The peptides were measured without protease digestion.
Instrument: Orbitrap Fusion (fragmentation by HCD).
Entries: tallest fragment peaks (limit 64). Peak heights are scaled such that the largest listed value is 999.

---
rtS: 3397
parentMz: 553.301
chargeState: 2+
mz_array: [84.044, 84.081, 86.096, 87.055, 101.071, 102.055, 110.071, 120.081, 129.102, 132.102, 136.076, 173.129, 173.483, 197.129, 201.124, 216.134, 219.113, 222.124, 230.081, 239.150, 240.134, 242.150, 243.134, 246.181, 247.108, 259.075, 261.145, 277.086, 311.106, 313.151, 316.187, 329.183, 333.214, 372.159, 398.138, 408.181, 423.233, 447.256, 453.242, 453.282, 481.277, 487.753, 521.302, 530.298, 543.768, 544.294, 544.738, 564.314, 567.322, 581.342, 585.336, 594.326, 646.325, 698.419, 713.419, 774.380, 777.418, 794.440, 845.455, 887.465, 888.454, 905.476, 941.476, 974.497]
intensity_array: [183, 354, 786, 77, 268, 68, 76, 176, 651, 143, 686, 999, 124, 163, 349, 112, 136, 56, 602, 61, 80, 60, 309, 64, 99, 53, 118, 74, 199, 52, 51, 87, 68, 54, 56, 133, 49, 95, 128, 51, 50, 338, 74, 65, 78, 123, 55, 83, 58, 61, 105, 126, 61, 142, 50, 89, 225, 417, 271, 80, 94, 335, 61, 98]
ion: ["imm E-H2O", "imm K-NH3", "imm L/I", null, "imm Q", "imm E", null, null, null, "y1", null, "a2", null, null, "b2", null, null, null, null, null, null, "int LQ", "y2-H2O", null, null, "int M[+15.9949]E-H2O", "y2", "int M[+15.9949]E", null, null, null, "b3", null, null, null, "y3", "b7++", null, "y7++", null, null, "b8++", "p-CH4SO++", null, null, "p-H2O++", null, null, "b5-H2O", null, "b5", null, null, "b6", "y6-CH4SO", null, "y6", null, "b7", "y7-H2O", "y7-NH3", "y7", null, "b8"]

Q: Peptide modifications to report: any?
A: Yes, this peptide has oxidation on M7.

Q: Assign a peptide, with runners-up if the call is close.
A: SLQKQLM[+15.9949]EL - confident, 99%

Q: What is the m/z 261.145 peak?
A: Ion: y2. m/z: 261.145. Corresponds to the last 2 residues (EL), charge 1+.

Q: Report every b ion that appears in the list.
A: b2, b3, b5, b6, b7 and b8.

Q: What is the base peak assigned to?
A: m/z 173.129 is assigned as a2, that is, the first 2 residues (SL), charge 1+, minus CO.

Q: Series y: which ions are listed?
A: y1, y2, y3, y6 and y7.